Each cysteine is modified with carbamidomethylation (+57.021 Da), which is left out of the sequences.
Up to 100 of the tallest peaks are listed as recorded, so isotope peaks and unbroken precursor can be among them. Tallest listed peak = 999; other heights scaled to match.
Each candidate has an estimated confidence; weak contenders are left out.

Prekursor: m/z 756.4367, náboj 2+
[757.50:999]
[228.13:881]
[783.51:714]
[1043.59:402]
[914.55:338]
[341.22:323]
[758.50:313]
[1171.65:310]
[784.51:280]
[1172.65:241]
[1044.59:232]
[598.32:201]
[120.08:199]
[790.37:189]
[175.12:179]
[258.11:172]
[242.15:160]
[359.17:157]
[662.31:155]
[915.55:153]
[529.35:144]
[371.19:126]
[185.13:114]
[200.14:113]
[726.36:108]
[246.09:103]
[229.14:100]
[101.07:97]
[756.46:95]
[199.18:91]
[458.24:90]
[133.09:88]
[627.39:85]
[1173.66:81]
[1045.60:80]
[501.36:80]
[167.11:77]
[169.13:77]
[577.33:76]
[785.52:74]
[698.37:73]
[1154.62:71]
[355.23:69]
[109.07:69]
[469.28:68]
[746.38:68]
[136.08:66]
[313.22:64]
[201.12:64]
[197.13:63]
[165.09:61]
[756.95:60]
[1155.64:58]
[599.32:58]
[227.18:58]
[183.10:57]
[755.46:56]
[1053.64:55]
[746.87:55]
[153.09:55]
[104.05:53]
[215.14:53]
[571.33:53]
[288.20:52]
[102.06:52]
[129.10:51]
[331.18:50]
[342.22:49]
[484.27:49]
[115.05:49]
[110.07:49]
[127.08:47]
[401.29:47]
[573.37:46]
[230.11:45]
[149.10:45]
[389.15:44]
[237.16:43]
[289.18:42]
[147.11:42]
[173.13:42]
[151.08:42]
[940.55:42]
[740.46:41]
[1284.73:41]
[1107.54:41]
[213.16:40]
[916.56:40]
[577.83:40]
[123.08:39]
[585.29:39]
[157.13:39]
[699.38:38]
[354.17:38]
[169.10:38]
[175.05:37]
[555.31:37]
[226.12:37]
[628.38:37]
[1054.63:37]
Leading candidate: (+43.01)-ALLQEMPLTALLR
Assignment confidence: near certain
PTMs: carbamylation on the N-terminus
Calculated mass: 1510.8541 Da
Share of listed intensity explained: 58%
Measured neutral mass: 1510.859 Da
Order not shown by the fragments: P7-L8, T9-A10
Ion assignments: imm Q = 101.07, imm E = 102.06, imm M = 104.05, b1 = 115.05, internal AL-CO = 157.13, y1 = 175.12, internal AL = 185.13, internal LT-H2O = 197.13, internal LL-CO = 199.18, a2 = 200.14, internal LT = 215.14, internal LL = 227.18, b2 = 228.13, b2 iso1 = 229.14, internal QE-CO = 230.11, internal LQ = 242.15, internal QE = 258.11, y2 = 288.20, a3 = 313.22, b3 = 341.22, b3 iso1 = 342.22, internal LLQ = 355.23, internal LQE = 371.19, internal QEM = 389.15, y3 = 401.29, b4 = 469.28, internal LLQE = 484.27, y5 = 573.37, y10-H2O^2+ = 577.33, y10-H2O^2+ iso1 = 577.83, b5 = 598.32, b5 iso1 = 599.32, y7 = 783.51, y7 iso1 = 784.51, y7 iso2 = 785.52, y8 = 914.55, y8 iso1 = 915.55, y8 iso2 = 916.56, y9 = 1043.59, y9 iso1 = 1044.59, y9 iso2 = 1045.60, y10-NH3 = 1154.62, y10 = 1171.65, y10 iso1 = 1172.65, y10 iso2 = 1173.66, y11 = 1284.73

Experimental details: The specimen is from Homo sapiens. Protease for the digest: trypsin. Precursor fragmentation: HCD.